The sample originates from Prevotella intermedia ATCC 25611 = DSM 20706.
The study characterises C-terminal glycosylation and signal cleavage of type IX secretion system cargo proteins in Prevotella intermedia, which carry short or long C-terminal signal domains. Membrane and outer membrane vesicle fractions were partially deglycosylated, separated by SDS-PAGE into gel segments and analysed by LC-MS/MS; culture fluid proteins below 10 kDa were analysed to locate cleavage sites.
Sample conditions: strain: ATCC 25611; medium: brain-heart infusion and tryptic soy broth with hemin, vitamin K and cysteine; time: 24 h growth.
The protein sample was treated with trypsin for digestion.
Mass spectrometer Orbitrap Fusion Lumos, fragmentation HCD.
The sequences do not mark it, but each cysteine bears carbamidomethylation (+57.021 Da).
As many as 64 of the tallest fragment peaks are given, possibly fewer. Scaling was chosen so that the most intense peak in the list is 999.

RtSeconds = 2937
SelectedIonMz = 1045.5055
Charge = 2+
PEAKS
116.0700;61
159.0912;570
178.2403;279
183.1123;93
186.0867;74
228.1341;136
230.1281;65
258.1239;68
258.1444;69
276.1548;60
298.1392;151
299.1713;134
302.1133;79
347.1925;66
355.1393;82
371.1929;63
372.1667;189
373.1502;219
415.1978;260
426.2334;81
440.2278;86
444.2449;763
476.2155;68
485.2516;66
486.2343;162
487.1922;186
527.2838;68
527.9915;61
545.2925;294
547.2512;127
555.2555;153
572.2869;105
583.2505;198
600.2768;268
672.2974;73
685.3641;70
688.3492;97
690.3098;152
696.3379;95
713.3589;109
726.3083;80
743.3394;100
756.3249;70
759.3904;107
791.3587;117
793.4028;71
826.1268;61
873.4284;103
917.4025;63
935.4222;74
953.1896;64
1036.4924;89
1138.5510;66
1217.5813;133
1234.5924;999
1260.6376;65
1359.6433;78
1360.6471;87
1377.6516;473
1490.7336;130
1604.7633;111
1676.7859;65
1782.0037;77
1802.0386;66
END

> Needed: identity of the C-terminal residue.
Lysine, K.

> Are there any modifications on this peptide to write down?
Reportable modification: yes; methylation on E7 and methylation on E13.

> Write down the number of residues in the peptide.
Number of residues: 18.

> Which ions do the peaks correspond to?
276.1548 -> y2, 347.1925 -> y3, 444.2449 -> y4, 545.2925 -> y5, 688.3492 -> y6, 759.3904 -> y7, 873.4284 -> y8, 1036.4924 -> y9, 1234.5924 -> y11, 1377.6516 -> y12, 1490.7336 -> y13, 1604.7633 -> y14, 415.1978 -> b3, 486.2343 -> b4, 600.2768 -> b5, 713.3589 -> b6, 1217.5813 -> b10, 258.1444 -> y2-H2O, 426.2334 -> y4-H2O, 527.2838 -> y5-H2O, 1359.6433 -> y12-H2O, 583.2505 -> b5-NH3, 696.3379 -> b6-NH3, 685.3641 -> a6, 186.0867 -> AN internal, 228.1341 -> NI internal, 230.1281 -> WA-CO internal, 258.1239 -> WA internal, 298.1392 -> PAE internal, 299.1713 -> ANI internal, 302.1133 -> DW internal, 371.1929 -> NIE[Methyl] internal, 372.1667 -> WAN internal, 373.1502 -> DWA internal, 476.2155 -> PTYN internal, 485.2516 -> WANI internal, 487.1922 -> DWAN internal, 547.2512 -> PTYNA internal, 690.3098 -> PTYNAE[Methyl] internal, 159.0912 -> Imm-W, 1360.6471 -> y12-H2O M+1

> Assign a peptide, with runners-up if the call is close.
  IDWANIE[Methyl]PTYNAE[Methyl]TPAEK | 90%

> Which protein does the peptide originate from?
Trypsin (CTI16_05770, A0AAJ3RKW2), residues 229 to 246 (shared; other genes: 4).

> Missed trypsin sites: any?
Missed sites: 0.

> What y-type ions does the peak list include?
y2, y3, y4, y5, y6, y7, y8, y9, y11, y12, y13 and y14.

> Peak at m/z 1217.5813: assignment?
m/z 1217.5813 corresponds to b10, i.e. the first 10 residues (IDWANIEPTY), charge 1+.